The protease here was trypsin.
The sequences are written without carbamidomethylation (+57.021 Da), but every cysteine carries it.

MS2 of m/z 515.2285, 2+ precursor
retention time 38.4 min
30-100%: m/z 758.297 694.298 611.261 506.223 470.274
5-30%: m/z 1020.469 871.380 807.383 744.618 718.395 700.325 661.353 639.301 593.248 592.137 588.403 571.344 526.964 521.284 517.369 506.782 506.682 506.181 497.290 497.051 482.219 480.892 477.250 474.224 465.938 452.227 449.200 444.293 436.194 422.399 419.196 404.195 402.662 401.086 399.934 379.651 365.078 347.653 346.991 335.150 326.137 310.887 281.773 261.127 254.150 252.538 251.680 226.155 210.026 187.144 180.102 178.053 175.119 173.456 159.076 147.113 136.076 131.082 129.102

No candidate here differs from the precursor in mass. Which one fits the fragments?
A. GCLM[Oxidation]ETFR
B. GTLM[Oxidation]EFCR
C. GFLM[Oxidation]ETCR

The peptide is GTLM[Oxidation]EFCR (B). The b and y ions that match come to 1 for A, 10 for B and 3 for C.

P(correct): 99%
Annotation: y1+ at 175.119, y2+ at 335.150, y3+ at 482.219, y4+ at 611.261, y5+ at 758.297, y5++ at 379.651, y6+ at 871.380, y6++ at 436.194, b2+ at 159.076, b4+ at 419.196, y4-H2O+ at 593.248, y5-CH4SO+ at 694.298, y5-CH4SO++ at 347.653, y6-CH4SO+ at 807.383, y6-CH4SO++ at 404.195, b3-H2O+ at 254.150, a2+ at 131.082, parent-H2O++ at 506.223, LM[Oxidation] internal at 261.127